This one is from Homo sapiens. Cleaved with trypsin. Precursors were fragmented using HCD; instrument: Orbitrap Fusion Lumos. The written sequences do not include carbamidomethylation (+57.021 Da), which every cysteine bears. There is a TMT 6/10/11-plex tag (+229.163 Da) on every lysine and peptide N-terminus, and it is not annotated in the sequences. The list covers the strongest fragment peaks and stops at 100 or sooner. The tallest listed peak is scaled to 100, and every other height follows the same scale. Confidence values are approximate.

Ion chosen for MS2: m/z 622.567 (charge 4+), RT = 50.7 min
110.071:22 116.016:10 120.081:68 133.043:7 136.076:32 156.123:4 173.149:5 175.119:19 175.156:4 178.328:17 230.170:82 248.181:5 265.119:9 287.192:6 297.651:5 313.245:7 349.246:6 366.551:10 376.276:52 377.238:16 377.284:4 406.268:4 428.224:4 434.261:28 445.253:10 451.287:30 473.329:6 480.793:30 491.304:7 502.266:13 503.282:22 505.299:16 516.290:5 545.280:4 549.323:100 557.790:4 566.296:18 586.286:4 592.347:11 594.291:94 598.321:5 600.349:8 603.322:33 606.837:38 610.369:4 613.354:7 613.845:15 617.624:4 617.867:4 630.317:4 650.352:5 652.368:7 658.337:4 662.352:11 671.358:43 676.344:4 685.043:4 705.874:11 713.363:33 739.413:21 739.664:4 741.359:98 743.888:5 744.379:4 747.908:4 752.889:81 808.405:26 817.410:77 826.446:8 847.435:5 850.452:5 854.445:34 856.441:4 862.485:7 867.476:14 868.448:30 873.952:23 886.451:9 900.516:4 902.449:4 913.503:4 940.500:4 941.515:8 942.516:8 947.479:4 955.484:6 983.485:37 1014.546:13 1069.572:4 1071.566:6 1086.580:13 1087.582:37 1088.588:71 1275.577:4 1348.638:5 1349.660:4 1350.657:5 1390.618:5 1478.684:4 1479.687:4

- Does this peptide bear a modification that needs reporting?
  Negative.

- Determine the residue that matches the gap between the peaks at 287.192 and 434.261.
  Taking the difference yields 147.069, in agreement with phenylalanine (F), residue mass 147.068.

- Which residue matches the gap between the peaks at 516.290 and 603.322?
  Gap of 87.032 observed, consistent with residue mass 87.032 for serine (S).

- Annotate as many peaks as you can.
  175.119 [y1 +R]; 445.253 [y4 +AQA]; 516.290 [y5 +A]; 603.322 [y6 +S]; 480.793 [y7++ +K]; 549.323 [y8++ +H]; 366.551 [y8+++]; 606.837 [y9++ +D]; 671.358 [y10++ +E]; 752.889 [y11++ +Y]; 502.266 [y11+++]; 817.410 [y12++ +E]; 545.280 [y12+++]; 873.952 [y13++ +L]; 947.479 [y14++ +F]; 287.192 [b1 +G]; 434.261 [b2 +F]; 594.291 [b3 +C]; 741.359 [b4 +F]; 854.445 [b5 +L]; 983.485 [b6 +E]; 1390.618 [b9 +YED]; 428.224 [y4-NH3]; 598.321 [y9-NH3++]; 662.352 [y10-H2O++]; 743.888 [y11-H2O++]; 744.379 [y11-NH3++]; 808.405 [y12-H2O++]; 406.268 [a2]; 566.296 [a3]; 713.363 [a4]; 826.446 [a5]; 110.071 [H immonium]; 120.081 [F immonium]; 133.043 [C(cam) immonium]; 136.076 [Y immonium]; 230.170 [whole tag]

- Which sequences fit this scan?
  #1 GFCFLEYEDHKSAAQAR 0.99